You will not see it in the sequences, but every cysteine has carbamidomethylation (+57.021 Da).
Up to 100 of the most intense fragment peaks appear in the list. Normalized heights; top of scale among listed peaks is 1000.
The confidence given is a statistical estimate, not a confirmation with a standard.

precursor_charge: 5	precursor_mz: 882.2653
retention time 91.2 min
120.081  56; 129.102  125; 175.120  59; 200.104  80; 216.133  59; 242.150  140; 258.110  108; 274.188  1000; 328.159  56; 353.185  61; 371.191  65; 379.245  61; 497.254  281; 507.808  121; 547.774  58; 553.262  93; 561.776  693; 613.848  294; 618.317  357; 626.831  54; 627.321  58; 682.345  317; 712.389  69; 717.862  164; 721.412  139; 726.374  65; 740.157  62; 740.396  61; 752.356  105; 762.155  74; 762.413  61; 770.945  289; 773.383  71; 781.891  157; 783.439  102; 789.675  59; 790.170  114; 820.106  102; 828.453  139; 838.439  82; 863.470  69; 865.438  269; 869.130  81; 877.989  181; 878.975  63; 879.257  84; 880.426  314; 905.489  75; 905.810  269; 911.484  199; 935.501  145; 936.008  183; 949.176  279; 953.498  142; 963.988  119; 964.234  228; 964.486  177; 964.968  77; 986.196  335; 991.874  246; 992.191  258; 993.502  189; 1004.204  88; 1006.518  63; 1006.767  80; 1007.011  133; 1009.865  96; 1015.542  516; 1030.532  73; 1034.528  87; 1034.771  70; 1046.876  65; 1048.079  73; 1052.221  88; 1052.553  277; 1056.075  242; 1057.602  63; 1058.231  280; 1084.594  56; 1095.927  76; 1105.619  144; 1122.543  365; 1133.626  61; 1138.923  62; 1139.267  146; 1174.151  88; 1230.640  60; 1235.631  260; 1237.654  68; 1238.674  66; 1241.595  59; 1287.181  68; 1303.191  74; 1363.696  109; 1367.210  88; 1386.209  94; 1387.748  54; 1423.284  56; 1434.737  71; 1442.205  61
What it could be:
- KLHDEEIQELQAQIQEQHVQIDVDVSKPDLTAALRDVR: very high, 99%
Modified residues: none | Theoretical neutral mass: 4406.2830 Da | Mass error: +1.6 ppm | Share of listed intensity explained: 62% | Backbone bonds with an ion: 22 of 37 | Protein: Vimentin (Vim, P20152) | Taxon: Mus musculus
Ions assigned: y2 at 274.188, b9++ at 561.776, y27+++ at 1015.542, b9 at 1122.543, b10++ at 618.317, b11++ at 682.345, y11++ at 613.848, y14++ at 770.945, b8++ at 497.254, y28+++ at 1058.231, y25+++ at 949.176, b7 at 865.438, b10 at 1235.631, y26+++ at 991.874, y19++ at 1056.075, y24+++ at 911.484, b8 at 993.502, y17++ M+1 at 936.008, y16++ at 877.989, b12++ at 717.862, b13++ at 781.891, y17++ at 935.501, y20++ at 1105.619, int. IQ at 242.150, y13++ at 721.412, y15++ at 828.453, y9++ at 507.808, b11 at 1363.696, int. QE at 258.110, b6 at 752.356, y7-NH3 at 783.439, b9-NH3++ at 553.262, y21++ at 1174.151, b14++ at 838.439, int. QA at 200.104, y29+++ at 1095.927, b13-NH3++ at 773.383, b12 at 1434.737, int. EIQ at 371.191, y30+++ at 1138.923, int. EIQ-H2O at 353.185, b3 at 379.245, int. SK at 216.133, y1 at 175.120, y25++ at 1423.284, int. QAQ at 328.159

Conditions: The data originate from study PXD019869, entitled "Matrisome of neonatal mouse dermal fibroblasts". Organism: Mus musculus. Experimental condition: material: extracellular matrix deposited by neonatal dermal fibroblasts; genotype: Spag17 heterozygous; extract: decellularized matrix, urea solubilized, deglycosylated, Lys-C/trypsin digest. The digesting enzyme was trypsin. The measurements were made on LTQ Orbitrap Velos.